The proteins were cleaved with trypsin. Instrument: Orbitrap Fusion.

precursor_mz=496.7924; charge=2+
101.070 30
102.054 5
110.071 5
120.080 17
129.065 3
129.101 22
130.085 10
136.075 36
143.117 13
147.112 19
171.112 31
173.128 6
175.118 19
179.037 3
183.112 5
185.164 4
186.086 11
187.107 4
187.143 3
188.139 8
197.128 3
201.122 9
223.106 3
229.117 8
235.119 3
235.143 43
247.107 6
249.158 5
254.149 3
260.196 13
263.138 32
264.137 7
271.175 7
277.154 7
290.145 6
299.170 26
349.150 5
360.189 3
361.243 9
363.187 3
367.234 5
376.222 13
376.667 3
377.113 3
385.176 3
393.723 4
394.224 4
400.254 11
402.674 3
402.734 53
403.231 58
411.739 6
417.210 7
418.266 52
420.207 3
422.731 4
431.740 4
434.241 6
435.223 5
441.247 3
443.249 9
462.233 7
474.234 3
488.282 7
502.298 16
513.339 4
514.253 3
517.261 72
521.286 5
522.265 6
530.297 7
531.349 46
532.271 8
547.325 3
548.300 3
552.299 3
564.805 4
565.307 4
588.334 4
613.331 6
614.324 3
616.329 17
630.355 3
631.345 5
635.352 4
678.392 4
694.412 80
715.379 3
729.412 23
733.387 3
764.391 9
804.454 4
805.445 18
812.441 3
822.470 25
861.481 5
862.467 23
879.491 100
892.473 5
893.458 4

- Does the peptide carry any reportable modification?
  No reportable modification.

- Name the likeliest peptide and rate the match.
  LGQYLGTLK
Posterior probability: 0.99

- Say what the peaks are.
  imm. Q (101.070); y1-H2O (129.101); y1-NH3 (130.085); imm. Y (136.075); a2 (143.117); y1 (147.112); b2 (171.112); internal GQ (186.086); y4-NH3 2+ (201.122); internal YL-CO (249.158); y2 (260.196); a3 (271.175); internal YL (277.154); b3 (299.170); internal GQY (349.150); y3 (361.243); y4-H2O (400.254); y7-H2O 2+ (402.734); y7 2+ (411.739); y4 (418.266); y8-NH3 2+ (431.740); a4 (434.241); internal YLGT (435.223); b4 (462.233); parent-NH3 2+ (488.282); y5-H2O (513.339); y5 (531.349); b6-H2O (614.324); y6 (694.412); b7-H2O (715.379); b7 (733.387); y7-H2O (804.454); y7-NH3 (805.445); y7 (822.470); y8-H2O (861.481); y8-NH3 (862.467); y8 (879.491)

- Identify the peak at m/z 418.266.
  Peak m/z 418.266 -> y4: the last 4 residues (GTLK), charge 1+.

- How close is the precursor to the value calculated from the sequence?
  The error is 0.0 ppm, given a calculated m/z of 496.7924.

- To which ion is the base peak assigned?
  The peak at m/z 879.491 is the ion y8, which here means the last 8 residues (GQYLGTLK), charge 1+.

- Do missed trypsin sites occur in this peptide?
  No site was missed.